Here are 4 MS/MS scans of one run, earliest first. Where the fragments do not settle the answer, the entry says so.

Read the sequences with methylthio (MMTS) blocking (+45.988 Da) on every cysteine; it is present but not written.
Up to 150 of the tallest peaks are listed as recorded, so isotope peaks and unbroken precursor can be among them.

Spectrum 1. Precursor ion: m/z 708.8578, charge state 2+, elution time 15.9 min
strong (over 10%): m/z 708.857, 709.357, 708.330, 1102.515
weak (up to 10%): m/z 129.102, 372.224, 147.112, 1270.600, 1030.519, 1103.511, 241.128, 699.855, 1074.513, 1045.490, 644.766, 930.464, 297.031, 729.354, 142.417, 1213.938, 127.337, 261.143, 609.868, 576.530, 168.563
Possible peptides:
1. TREPSSATGASGPAK, 0.90
Theoretical neutral mass: 1415.7005 Da
Precursor error: +0.4 ppm
Share of listed intensity explained: 82%
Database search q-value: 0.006
Fragment matches: prec(2+) = 708.857, prec(2+)+i = 709.357, b12 = 1102.515, y1-18 = 129.102, y4 = 372.224, y1 = 147.112, b14 = 1270.600, y12 = 1030.519, b12+i = 1103.511, b2-17 = 241.128, prec-18(2+) = 699.855, a12 = 1074.513, b11 = 1045.490, b7 = 729.354

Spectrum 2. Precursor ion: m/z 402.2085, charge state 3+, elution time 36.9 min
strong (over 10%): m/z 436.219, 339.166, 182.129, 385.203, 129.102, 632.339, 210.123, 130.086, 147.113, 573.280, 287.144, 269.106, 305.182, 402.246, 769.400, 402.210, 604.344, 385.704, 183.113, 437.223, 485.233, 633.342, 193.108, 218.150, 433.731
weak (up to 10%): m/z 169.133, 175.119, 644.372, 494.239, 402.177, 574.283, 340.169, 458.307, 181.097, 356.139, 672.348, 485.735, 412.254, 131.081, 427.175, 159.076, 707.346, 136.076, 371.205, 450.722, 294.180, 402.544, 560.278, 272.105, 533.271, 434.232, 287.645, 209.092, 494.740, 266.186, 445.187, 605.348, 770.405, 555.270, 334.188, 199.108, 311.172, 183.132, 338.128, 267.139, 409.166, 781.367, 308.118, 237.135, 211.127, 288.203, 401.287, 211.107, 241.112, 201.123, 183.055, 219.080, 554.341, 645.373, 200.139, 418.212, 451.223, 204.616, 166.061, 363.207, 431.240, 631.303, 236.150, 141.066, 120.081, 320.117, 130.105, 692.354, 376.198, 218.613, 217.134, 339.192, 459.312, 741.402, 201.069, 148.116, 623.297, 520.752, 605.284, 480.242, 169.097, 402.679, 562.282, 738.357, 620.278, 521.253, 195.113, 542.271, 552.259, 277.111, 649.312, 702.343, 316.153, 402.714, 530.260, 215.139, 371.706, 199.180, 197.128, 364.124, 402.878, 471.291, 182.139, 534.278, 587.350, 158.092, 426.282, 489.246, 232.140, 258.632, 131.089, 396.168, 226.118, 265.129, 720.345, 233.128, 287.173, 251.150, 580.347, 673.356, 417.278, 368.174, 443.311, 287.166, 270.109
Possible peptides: unknown

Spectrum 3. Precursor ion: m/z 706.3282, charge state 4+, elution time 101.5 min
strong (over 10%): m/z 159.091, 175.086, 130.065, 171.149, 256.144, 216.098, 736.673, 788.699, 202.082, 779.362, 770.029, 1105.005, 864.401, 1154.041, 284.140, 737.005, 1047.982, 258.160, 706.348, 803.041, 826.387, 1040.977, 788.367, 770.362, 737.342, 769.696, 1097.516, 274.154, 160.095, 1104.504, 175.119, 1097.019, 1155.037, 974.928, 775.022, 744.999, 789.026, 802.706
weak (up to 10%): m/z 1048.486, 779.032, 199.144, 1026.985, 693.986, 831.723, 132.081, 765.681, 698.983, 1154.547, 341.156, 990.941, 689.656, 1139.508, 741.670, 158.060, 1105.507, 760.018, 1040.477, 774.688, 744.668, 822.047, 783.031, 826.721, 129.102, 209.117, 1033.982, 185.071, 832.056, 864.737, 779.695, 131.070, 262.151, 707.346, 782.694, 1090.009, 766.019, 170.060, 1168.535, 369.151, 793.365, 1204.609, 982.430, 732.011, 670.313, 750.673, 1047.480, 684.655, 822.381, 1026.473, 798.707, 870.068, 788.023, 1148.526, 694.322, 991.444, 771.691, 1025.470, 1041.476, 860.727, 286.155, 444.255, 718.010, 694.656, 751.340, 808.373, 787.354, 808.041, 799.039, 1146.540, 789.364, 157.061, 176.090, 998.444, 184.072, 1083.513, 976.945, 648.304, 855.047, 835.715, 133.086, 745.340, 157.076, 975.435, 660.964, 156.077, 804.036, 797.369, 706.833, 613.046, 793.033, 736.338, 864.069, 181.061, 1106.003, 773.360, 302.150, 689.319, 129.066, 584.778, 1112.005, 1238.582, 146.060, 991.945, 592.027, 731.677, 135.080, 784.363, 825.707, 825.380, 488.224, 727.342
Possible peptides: not identified

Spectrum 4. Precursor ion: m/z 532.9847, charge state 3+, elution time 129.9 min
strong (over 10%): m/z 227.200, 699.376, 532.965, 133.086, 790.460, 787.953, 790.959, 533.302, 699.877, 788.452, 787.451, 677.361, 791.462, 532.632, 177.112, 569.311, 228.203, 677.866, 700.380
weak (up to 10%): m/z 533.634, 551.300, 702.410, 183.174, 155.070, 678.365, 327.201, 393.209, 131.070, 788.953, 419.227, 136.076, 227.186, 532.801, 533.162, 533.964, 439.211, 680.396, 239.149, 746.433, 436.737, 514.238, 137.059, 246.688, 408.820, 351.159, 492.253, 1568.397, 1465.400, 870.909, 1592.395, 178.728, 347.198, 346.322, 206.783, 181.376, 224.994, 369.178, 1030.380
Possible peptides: no reliable match

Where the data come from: Sampled organism(s): Marchantia polymorpha. The sample was digested using trypsin. Measured on Orbitrap Exploris 480 (HCD).